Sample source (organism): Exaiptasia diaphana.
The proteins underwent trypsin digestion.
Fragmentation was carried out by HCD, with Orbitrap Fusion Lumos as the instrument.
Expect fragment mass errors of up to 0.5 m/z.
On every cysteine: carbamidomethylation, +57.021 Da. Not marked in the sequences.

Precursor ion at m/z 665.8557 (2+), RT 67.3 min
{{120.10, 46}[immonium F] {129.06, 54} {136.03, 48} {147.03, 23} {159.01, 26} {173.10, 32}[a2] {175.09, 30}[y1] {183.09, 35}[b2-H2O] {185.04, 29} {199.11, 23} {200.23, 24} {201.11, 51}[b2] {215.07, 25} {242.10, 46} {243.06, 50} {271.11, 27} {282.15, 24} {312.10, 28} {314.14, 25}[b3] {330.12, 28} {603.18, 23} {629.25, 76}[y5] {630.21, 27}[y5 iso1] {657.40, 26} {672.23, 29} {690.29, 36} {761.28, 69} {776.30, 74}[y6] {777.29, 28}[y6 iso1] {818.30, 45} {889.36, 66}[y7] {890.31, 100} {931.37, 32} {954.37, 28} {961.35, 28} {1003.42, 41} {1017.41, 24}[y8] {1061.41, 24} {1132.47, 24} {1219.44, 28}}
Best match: AELQLFPEEVR (very high)
Chemical formula: C60H95N15O19 | Calculated mass: 1329.6929 Da | Share of listed intensity explained: 34% | Protein match: Ferrochelatase (A0A913WWH1) | Position in protein: 221-231 | Organism: Exaiptasia diaphana | Stretches of unproven order: A1-E2, P7-V10